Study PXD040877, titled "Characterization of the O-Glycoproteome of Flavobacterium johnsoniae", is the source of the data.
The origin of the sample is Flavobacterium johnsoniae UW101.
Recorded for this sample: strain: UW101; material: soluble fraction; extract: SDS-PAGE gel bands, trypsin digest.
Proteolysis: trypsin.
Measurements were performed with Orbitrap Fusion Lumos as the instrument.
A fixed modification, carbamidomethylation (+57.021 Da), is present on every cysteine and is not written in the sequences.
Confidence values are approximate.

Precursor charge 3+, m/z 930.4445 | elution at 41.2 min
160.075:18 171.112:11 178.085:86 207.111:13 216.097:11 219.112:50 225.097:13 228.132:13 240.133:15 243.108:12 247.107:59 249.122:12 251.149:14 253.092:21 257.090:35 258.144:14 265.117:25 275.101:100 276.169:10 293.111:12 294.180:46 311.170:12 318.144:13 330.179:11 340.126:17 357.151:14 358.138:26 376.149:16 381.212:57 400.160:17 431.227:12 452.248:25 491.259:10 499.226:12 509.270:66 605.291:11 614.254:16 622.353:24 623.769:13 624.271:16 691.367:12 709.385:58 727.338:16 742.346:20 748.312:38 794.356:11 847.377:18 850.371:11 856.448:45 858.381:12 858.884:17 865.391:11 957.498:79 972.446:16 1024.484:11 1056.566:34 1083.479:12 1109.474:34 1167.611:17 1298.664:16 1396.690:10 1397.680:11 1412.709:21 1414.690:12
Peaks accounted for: y2 +FK = 294.180, y3 +S = 381.212, y4 +A = 452.248, y5 +G = 509.270, y6 +L = 622.353, y7 +S = 709.385, y8 +F = 856.448, y9 +T = 957.498, y10 +V = 1056.566, y12 +NQ = 1298.664, y13 +N = 1412.709, b2 +(+42.01)-YS = 293.111, b7 = 865.391, y2-H2O = 276.169, y5-H2O = 491.259, y7-H2O = 691.367, b2-H2O = 275.101, b3-H2O = 376.149, b6-H2O = 748.312, b7-H2O = 847.377, b9-H2O = 1109.474, b10-H2O++ = 623.769, b13-H2O++ = 794.356, b14-H2O++ = 858.381, a1 = 178.085, a2 = 265.117, int. LG = 171.112, int. GAS = 216.097, int. DH-CO = 225.097, int. LN = 228.132, int. EK-H2O = 240.133, int. NQ = 243.108, int. TF = 249.122, int. HL = 251.149, int. DH = 253.092, int. EK = 258.144, int. NNQ = 357.151, int. FDH = 400.160, int. VFDH = 499.226, b10-H2O++ iso1 = 624.271, b14-H2O++ iso1 = 858.884
Possible sequences: {"(+42.01)-YSTEKDVFDHLNNQVTFSLGASFK": "fairly confident, 90%"}
Modified residues: acetylation on the N-terminus
Calculated mass: 2788.3344 Da
Backbone bonds with an ion: 13 of 23
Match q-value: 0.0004
Protein match: Outer membrane protein beta-barrel domain-containing protein (Fjoh_0885, A5FLJ4)
Taxon: Flavobacterium johnsoniae
Order not fixed by the main ion series: Y1-S2, T3-V7, F8-L11, N13-Q14, F23-K24